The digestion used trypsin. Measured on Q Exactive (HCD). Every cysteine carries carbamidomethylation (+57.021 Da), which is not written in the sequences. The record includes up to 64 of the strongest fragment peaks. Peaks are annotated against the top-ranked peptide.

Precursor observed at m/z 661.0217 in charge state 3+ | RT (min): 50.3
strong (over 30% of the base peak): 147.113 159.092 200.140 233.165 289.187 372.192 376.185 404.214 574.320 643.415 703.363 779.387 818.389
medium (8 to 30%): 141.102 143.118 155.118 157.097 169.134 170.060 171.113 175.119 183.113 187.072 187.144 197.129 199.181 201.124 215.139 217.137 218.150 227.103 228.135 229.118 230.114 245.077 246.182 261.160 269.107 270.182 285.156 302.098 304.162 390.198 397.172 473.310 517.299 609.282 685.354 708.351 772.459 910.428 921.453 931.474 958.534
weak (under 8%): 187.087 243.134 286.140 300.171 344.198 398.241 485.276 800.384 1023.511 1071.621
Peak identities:
  147.113 y1 +K
  246.182 y2 +V
  473.310 y4 +NI
  643.415 y6 +GL
  772.459 y7 +E
  958.534 y8 +W
  1071.621 y9 +I
  269.107 b2 +MH
  609.282 b6
  708.351 b7 +V
  779.387 b8 +A
  390.198 b8++
  910.428 b9 +M
  1023.511 b10 +I
  270.182 int VVA
  285.156 int GLN
  398.241 int GLNI
  159.092 W immonium
Sequence: MHSGPVVAMIWEGLNIVK
Confidence: confident
Theoretical neutral mass: 1980.0325 Da
Error: +5.4 ppm
Measured neutral mass: 1980.043 Da